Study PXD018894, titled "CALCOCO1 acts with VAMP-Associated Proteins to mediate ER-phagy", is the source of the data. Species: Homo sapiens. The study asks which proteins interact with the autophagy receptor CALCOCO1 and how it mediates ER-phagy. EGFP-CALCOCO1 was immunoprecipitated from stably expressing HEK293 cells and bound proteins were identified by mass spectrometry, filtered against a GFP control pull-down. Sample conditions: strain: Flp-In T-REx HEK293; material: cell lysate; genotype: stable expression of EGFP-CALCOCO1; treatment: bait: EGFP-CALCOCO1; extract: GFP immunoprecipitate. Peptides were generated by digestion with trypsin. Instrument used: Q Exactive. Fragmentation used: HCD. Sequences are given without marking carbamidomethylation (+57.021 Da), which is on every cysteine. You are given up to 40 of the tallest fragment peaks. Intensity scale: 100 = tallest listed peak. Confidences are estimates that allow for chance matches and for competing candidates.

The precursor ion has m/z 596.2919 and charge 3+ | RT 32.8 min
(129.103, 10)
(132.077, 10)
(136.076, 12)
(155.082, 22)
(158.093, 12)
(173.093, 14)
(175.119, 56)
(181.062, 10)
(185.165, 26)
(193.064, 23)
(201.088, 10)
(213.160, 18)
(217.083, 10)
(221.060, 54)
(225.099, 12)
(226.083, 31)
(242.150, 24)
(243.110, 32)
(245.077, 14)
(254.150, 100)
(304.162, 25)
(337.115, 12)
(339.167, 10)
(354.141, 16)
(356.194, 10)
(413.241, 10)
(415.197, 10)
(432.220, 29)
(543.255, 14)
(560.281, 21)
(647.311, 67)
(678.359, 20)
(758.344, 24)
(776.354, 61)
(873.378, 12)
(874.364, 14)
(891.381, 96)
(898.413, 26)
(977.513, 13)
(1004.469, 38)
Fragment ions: 175.12 y1 +R, 304.16 y2 +E, 432.22 y3 +Q, 560.28 y4 +Q, 647.31 y5 +S, 776.35 y6 +E, 891.38 y7 +D, 1004.47 y8 +L, 201.09 b2 +(+27.99)-AT, 413.24 b4 +VL, 158.09 y1-NH3, 415.20 y3-NH3, 543.26 y4-NH3, 758.34 y6-H2O, 873.38 y7-H2O, 173.09 a2, 185.17 int. VL-CO, 213.16 int. VL, 217.08 int. ES, 242.15 int. LQ, 243.11 int. QN, 245.08 int. DE, 356.19 int. LQN
Plausible peptides:
1) (+27.99)-ATVLQNQLDESQQER, 35%
2) AT(+27.99)VLQNQLDESQQER, 5%
3) something else, 60%
The site of the modification is ambiguous.
Neutral mass: 1785.854 Da